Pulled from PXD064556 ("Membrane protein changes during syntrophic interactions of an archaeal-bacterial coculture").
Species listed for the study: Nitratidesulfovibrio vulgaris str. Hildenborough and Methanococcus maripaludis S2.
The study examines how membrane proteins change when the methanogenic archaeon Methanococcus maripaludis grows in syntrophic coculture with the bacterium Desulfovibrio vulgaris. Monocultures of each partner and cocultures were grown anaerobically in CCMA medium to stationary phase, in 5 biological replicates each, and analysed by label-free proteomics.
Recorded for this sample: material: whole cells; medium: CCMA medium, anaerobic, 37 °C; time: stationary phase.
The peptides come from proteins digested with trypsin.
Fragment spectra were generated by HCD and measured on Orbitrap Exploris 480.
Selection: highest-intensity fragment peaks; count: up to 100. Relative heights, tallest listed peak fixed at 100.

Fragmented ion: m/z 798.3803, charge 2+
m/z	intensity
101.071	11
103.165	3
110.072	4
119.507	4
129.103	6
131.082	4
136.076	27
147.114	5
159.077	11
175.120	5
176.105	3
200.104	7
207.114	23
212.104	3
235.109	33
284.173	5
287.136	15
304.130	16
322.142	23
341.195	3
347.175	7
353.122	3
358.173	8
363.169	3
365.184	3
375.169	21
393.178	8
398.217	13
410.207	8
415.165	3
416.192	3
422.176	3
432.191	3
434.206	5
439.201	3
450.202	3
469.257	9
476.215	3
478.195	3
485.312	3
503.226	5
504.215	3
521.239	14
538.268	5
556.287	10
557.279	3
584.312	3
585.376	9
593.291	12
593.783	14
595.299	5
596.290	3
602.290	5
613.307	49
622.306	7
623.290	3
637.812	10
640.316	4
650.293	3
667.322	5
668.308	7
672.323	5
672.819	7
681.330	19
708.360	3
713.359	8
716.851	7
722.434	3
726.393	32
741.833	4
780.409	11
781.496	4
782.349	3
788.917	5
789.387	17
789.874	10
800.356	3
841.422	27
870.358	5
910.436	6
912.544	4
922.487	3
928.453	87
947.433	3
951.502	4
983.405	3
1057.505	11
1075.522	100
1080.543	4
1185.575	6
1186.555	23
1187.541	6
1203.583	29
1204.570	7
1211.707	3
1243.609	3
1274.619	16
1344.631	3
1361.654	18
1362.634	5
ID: YASAQFSDIGSAGGHK 0.99
Modified residues: none
Elemental formula: C69H102N20O24
Calculated monoisotopic mass: 1594.7376 Da
Bond coverage: 15 of 15
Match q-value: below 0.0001
Organism: Nitratidesulfovibrio vulgaris
Measured neutral mass: 1594.746 Da
Fragment ions: 147.114 is y1; 284.173 is y2; 341.195 is y3; 398.217 is y4; 469.257 is y5; 556.287 is y6; 613.307 is y7; 726.393 is y8; 841.422 is y9; 928.453 is y10; 1075.522 is y11; 538.268 is y11++; 1203.583 is y12; 602.290 is y12++; 1274.619 is y13; 637.812 is y13++; 1361.654 is y14; 681.330 is y14++; 716.851 is y15++; 235.109 is b2; 322.142 is b3; 393.178 is b4; 521.239 is b5; 668.308 is b6; 129.103 is y1-H2O; 595.299 is y7-H2O; 910.436 is y10-H2O; 1057.505 is y11-H2O; 1185.575 is y12-H2O; 1186.555 is y12-NH3; 593.291 is y12-H2O++; 593.783 is y12-NH3++; 1344.631 is y14-NH3; 672.323 is y14-H2O++; 672.819 is y14-NH3++; 304.130 is b3-H2O; 375.169 is b4-H2O; 503.226 is b5-H2O; 504.215 is b5-NH3; 650.293 is b6-H2O; 207.114 is a2; 365.184 is a4; 640.316 is a6; 789.874 is prec-NH3++; 131.082 is int(AS-CO); 159.077 is int(AS); 200.104 is int(AQ); 287.136 is int(SAQ); 347.175 is int(AQF); 358.173 is int(ASAQ); 363.169 is int(QFS); 434.206 is int(SAQF); 478.195 is int(QFSD); 101.071 is Q immonium; 110.072 is H immonium; 136.076 is Y immonium